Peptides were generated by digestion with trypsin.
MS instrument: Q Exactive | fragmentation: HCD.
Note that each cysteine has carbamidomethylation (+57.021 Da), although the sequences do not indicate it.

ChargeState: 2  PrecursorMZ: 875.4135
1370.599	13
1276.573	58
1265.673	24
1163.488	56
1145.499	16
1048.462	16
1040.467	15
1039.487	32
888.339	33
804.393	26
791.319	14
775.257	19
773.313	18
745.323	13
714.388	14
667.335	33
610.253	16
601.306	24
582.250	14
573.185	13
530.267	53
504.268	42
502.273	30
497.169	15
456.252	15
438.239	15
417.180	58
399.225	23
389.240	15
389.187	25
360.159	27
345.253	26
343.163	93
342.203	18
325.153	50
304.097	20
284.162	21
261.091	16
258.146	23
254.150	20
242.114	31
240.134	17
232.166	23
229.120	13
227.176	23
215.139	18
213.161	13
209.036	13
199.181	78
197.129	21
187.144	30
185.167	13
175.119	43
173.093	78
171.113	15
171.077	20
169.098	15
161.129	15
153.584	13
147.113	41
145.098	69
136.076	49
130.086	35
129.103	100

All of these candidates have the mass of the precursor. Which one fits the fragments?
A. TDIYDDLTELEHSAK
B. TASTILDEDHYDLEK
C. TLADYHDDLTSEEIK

The answer is TASTILDEDHYDLEK, option B.

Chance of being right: 0.99
What each peak is:
y1	147.113
y3	389.240
y4	504.268
y5	667.335
y6	804.393
y8	1048.462
y9	1163.488
y9^2	582.250
y10	1276.573
b2	173.093
y1-H2O	129.103
y1-NH3	130.086
y2-H2O	258.146
b3-H2O	242.114
b4-H2O	343.163
a2	145.098
ILD internal	342.203
immonium Y	136.076